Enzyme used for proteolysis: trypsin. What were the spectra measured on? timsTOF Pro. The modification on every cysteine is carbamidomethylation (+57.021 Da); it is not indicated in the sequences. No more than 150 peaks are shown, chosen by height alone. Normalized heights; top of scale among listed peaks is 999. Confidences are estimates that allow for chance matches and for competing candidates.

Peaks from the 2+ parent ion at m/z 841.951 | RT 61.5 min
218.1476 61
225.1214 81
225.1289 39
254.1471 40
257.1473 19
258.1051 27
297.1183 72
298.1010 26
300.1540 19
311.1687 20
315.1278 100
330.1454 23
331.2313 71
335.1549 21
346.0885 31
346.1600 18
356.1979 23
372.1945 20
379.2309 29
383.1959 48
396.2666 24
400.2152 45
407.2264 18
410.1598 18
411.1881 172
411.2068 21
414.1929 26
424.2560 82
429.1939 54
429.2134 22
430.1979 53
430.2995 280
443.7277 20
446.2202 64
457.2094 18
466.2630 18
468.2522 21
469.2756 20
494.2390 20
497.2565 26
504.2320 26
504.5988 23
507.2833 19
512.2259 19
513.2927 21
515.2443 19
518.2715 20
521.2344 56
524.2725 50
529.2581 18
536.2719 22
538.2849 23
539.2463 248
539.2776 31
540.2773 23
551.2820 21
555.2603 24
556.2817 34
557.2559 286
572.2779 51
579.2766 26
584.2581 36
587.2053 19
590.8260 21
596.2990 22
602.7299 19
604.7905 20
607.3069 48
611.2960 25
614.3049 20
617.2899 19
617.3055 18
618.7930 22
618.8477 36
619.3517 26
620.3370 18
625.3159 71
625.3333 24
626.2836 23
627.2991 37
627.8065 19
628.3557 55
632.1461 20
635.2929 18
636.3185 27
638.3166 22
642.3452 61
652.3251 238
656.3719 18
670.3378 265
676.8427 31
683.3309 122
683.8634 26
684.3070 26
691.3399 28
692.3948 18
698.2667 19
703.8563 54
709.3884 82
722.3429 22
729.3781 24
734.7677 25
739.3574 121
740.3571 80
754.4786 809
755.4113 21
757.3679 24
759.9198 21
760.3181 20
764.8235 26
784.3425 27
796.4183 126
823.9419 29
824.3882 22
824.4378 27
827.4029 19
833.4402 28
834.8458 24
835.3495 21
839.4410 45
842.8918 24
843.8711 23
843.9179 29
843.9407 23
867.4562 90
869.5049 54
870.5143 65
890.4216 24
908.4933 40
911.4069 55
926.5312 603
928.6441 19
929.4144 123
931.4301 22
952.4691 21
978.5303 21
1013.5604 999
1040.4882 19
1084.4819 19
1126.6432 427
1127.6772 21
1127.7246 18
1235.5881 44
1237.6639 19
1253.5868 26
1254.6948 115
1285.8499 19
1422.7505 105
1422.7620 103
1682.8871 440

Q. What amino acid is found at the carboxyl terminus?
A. Lysine, K.

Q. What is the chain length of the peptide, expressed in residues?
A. Number of residues: 16.

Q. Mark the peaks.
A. 218.1476 y2 +AK, 331.2313 y3 +I, 430.2995 y4 +V, 754.4786 y7 +PNI, 869.5049 y8 +D, 926.5312 y9 +G, 1013.5604 y10 +S, 507.2833 y10^2, 1126.6432 y11 +L, 1254.6948 y12 +Q, 300.1540 b3 +ELG, 429.1939 b4 +E, 557.2559 b5 +Q, 670.3378 b6 +L, 757.3679 b7 +S, 929.4144 b9 +GD, 1253.5868 b12 +PNI, 1237.6639 y12-NH3, 618.8477 y12-H2O^2, 683.8634 y13-NH3^2, 1422.7620 y14-H2O, 225.1214 b2-H2O, 411.1881 b4-H2O, 539.2463 b5-H2O, 652.3251 b6-H2O, 739.3574 b7-H2O, 911.4069 b9-H2O, 1235.5881 b12-H2O, 529.2581 a5, 642.3452 a6, 729.3781 a7, 833.4402 prec-NH3^2, 1682.8871 prec, 258.1051 internal EQ, 297.1183 internal GEQ-H2O, 315.1278 internal GEQ, 424.2560 internal PNIV, 619.3517 y12-H2O^2+i, 740.3571 b7-H2O+i

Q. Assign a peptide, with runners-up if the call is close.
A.
1. ELGEQLSGDPNIVIAK | 0.99

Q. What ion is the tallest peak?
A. What appears at m/z 1013.5604 is y10, namely the last 10 residues (SGDPNIVIAK), charge 1+.

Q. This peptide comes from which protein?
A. Protein disulfide-isomerase (LOC113059830, A0A6P6LKY3, Carassius auratus), residues 407 to 422; number of other genes with the same peptide: 1.

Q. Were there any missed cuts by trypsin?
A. Missed cleavages: none.